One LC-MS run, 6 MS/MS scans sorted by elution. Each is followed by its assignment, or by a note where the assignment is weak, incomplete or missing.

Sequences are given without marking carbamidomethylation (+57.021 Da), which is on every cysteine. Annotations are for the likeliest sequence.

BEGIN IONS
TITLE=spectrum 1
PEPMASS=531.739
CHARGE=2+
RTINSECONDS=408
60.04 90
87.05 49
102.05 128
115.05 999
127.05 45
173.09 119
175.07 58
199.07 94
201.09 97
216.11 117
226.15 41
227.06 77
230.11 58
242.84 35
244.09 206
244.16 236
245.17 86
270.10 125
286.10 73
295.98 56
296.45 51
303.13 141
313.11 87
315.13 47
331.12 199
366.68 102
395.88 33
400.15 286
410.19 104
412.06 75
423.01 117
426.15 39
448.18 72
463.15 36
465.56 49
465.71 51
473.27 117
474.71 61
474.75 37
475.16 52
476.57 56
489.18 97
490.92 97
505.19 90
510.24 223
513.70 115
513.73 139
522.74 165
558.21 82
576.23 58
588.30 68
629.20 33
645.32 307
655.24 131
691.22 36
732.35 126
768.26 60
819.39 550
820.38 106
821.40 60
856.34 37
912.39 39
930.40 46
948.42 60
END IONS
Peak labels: 60.04 = imm. S | 87.05 = a1+ | 102.05 = imm. E | 115.05 = b1+ | 175.07 = int(SS) | 226.15 = y2-H2O+ | 230.11 = int(TQ) | 244.09 = b2+ | 244.16 = y2+ | 303.13 = a3+ | 331.12 = b3+ | 366.68 = y7++ | 400.15 = b4-H2O+ | 410.19 = y8++ | 465.71 = y9-H2O++ | 473.27 = y4+ | 474.71 = y9++ | 522.74 = parent-H2O++ | 588.30 = y5+ | 645.32 = y6+ | 732.35 = y7+ | 819.39 = y8+ | 948.42 = y9+
Likeliest peptide: [+43.0058]-AESSGDTQPK
Confidence: strong
Other candidates: none in contention

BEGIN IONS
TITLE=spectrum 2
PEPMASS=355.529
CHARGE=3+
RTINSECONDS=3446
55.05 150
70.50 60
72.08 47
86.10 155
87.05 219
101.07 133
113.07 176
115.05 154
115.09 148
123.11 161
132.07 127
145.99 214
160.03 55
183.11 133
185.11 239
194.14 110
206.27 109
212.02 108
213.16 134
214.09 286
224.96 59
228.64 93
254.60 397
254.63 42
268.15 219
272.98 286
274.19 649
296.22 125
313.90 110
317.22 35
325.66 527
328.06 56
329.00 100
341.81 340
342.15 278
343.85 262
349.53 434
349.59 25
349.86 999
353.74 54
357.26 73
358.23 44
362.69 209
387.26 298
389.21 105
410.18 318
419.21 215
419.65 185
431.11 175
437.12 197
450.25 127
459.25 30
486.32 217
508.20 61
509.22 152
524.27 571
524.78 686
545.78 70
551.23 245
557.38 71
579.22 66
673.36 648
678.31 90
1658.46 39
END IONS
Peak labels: none
Likeliest peptide: no peptide assigned

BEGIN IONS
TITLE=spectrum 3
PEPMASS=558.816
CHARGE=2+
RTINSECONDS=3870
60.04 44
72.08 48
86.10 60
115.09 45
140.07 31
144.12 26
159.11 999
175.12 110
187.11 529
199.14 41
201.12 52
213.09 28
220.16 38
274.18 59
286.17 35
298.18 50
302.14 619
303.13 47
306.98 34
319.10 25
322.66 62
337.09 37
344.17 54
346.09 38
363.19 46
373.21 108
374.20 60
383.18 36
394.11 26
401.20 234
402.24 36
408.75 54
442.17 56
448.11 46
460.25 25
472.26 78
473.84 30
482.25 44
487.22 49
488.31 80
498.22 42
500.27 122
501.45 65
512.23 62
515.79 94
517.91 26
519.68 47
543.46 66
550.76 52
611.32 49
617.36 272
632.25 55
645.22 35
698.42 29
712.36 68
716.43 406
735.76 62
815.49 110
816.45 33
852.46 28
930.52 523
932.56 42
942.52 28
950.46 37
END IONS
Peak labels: 72.08 = imm. V | 86.10 = imm. L/I | 159.11 = a2+ | 187.11 = b2+ | 302.14 = b3+ | 373.21 = a4+ | 401.20 = b4+ | 500.27 = b5+ | 617.36 = y5+ | 698.42 = y6-H2O+ | 716.43 = y6+ | 815.49 = y7+ | 930.52 = y8+ | 942.52 = b9+
Likeliest peptide: SVDVVETLVR
Confidence: very strong
Other candidates: none in contention

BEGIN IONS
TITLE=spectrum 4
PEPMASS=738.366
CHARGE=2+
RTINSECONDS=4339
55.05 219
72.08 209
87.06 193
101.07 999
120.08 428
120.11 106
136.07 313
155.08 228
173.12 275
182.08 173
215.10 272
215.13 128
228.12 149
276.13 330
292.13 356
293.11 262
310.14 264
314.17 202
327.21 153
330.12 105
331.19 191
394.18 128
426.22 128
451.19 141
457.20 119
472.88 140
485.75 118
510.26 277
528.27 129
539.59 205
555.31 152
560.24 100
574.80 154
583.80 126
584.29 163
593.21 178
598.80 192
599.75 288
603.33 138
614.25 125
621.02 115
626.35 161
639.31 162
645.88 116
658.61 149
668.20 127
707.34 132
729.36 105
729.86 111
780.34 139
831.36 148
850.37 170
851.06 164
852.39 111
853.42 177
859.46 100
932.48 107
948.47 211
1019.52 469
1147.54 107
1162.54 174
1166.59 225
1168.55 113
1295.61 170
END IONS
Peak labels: 101.07 = imm. Q | 120.08 = imm. F | 136.07 = imm. Y | 182.08 = y1+ | 215.10 = b2+ | 292.13 = y2-H2O+ | 293.11 = y2-NH3+ | 310.14 = y2+ | 314.17 = b3+ | 394.18 = int(AAHN) | 457.20 = y3+ | 510.26 = b10++ | 555.31 = b5+ | 574.80 = b11-H2O++ | 583.80 = b11++ | 626.35 = b6+ | 639.31 = b12-NH3++ | 729.36 = parent-H2O++ | 729.86 = parent-NH3++ | 850.37 = y7+ | 948.47 = b9+ | 1019.52 = b10+ | 1162.54 = y10+ | 1166.59 = b11+
Likeliest peptide: DVVQLAAHNAFQY
Confidence: very strong
Other candidates: none in contention

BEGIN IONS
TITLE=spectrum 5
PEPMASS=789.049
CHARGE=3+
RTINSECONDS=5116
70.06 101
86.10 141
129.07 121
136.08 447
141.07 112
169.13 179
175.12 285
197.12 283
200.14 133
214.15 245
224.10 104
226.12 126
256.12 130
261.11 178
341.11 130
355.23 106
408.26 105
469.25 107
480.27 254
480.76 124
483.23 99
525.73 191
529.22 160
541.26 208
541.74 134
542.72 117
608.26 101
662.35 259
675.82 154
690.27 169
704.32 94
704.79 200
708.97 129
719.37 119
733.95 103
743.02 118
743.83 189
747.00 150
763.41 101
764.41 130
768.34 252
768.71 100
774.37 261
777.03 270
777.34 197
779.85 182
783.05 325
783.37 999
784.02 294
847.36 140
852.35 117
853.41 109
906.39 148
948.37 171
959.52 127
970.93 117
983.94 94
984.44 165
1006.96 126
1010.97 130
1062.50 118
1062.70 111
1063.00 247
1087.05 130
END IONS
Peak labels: 70.06 = imm. P | 86.10 = imm. L/I | 136.08 = imm. Y | 175.12 = y1+ | 355.23 = b3+ | 408.26 = b4-H2O+ | 480.27 = y9++ | 662.35 = y6+ | 763.41 = y7+ | 783.05 = parent-H2O+++ | 783.37 = parent-NH3+++ | 847.36 = b8-NH3+ | 959.52 = y9+ | 1062.50 = y19++ | 1063.00 = y19++ 13C
Likeliest peptide: QLIAETAVESYYPVTPYAGVR and a calcium ion in place of two protons (+37.947 Da), position not fixed by the fragments
Confidence: weak
Other candidates: none in contention

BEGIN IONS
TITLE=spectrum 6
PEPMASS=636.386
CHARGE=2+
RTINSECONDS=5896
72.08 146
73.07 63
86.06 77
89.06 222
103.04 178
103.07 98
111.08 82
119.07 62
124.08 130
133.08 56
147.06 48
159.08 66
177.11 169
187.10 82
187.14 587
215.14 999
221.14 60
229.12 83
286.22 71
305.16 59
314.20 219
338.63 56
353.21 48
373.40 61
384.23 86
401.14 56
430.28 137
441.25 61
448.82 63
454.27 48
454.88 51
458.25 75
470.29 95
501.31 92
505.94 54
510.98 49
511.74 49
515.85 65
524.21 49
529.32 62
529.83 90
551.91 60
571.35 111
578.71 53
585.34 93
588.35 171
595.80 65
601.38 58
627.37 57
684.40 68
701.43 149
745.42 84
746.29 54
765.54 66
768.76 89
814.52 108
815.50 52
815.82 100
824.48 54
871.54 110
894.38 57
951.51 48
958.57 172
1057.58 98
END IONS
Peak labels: 72.08 = imm. V | 159.08 = int(SA) | 187.14 = a2+ | 215.14 = b2+ | 286.22 = a3+ | 314.20 = b3+ | 430.28 = y4+ | 501.31 = y5+ | 529.32 = y11++ | 571.35 = b6+ | 588.35 = y6+ | 627.37 = parent-H2O++ | 684.40 = y7-NH3+ | 701.43 = y7+ | 814.52 = y8+ | 824.48 = b9-H2O+ | 871.54 = y9+ | 958.57 = y10+
Likeliest peptide: TLVSGLISAALAR
Confidence: very strong
Other candidates: none in contention

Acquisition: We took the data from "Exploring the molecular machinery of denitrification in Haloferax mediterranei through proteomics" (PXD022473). The analysed material came from Haloferax mediterranei ATCC 33500. Sample details: strain: R-4 (ATCC 33500); material: membrane fraction (detergent micelles); genotype: wild type; treatment: anaerobic with 50 mM nitrate (denitrifying); time: 6 days anaerobic incubation; medium: 20% salt water with 0.5% yeast extract; extract: Triton X-100 solubilised membrane proteins; method: reversed-phase peptide LC, positive ESI QTOF, Auto MS/MS. Protease used: trypsin. Peptides were fragmented with CID.